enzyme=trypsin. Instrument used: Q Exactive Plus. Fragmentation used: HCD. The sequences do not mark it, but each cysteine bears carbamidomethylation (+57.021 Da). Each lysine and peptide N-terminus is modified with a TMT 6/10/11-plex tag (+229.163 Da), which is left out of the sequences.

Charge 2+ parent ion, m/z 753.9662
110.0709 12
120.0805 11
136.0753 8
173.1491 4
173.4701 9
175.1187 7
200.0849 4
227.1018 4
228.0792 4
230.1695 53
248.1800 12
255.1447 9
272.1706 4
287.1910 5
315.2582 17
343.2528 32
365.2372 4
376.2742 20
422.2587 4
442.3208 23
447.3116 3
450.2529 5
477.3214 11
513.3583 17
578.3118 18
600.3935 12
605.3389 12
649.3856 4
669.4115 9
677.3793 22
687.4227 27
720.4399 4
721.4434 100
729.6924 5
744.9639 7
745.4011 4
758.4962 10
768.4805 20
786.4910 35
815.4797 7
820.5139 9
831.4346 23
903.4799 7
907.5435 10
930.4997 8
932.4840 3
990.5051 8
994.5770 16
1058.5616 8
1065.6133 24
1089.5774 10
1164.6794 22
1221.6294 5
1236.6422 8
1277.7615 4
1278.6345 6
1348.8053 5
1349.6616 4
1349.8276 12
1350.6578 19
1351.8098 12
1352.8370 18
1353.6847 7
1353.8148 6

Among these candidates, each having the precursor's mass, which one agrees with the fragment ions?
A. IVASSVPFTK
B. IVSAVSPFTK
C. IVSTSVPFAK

(A)

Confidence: 99%
Fragment matches: 721.4434 (y4) | 230.1695 (tag ion) | 786.4910 (b6) | 343.2528 (b1) | 687.4227 (b5) | 1065.6133 (y8) | 442.3208 (b2) | 1164.6794 (y9) | 376.2742 (y1) | 768.4805 (b6-H2O) | 315.2582 (a1) | 513.3583 (b3) | 994.5770 (y7) | 600.3935 (b4) | 477.3214 (y2) | 120.0805 (Imm-F) | 907.5435 (y6) | 758.4962 (a6) | 820.5139 (y5) | 669.4115 (b5-H2O) | 744.9639 (parent-H2O++)